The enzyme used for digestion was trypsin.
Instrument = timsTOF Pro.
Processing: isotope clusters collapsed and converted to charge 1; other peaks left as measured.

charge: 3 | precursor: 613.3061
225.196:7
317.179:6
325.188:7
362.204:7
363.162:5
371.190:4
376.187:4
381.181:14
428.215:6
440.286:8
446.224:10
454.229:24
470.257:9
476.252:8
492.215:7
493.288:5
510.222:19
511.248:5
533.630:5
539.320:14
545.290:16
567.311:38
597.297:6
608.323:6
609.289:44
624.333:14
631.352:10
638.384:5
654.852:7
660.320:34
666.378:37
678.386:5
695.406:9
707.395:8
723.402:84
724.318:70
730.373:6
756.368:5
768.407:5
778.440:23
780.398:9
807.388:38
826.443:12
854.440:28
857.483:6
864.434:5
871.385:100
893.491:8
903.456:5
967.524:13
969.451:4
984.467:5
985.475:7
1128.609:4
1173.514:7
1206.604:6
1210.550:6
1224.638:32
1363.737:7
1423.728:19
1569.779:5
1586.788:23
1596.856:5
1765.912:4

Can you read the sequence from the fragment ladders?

Converting the precursor at m/z 613.3061 (3+) to neutral mass gives 1836.896 Da.

y fragments, read from the C-terminus, starting with one water and one proton (19.018):
y? 381.181: +362.163 = an unassigned stretch
y? 510.222: +129.041 = E
y? 609.289: +99.067 = V
y? 724.318: +115.029 = D
y? 871.385: +147.067 = F
y? 984.467: +113.082 = L/I
End of the y ladder to MH+: 853.44 = an unassigned stretch

b series read N-terminus first; origin at a proton (1.007):
b? 325.188: +324.181 = an unassigned stretch
b? 454.229: +129.041 = E
b? 567.311: +113.082 = L/I
b? 666.378: +99.067 = V
b? 723.402: +57.024 = G
b? 854.440: +131.038 = M
b? 967.524: +113.084 = L/I

Sequence with mass gaps: <gap 324.181>ELVGMLFDVE<gap 362.163>. Mass does not tell L from I, so L stands for either.

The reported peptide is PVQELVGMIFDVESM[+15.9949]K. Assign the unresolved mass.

- PVQ: calculated 324.180, observed 324.181
- SM[+15.9949]K: calculated 362.162, observed 362.163
Peptide mass: 1836.900 Da (calculated).

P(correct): 0.99
Fragment ions:
317.179,y3-CH4SO
325.188,b3
371.190,internal QEL
376.187,internal IFD
381.181,y3
446.224,y4-CH4SO
454.229,b4
470.257,internal VQEL
492.215,y4-H2O
510.222,y4
539.320,a5
545.290,y5-CH4SO
567.311,b5
609.289,y5
638.384,a6
660.320,y6-CH4SO
666.378,b6
695.406,a7
723.402,b7
724.318,y6
807.388,y7-CH4SO
826.443,a8
854.440,b8
871.385,y7
967.524,b9
984.467,y8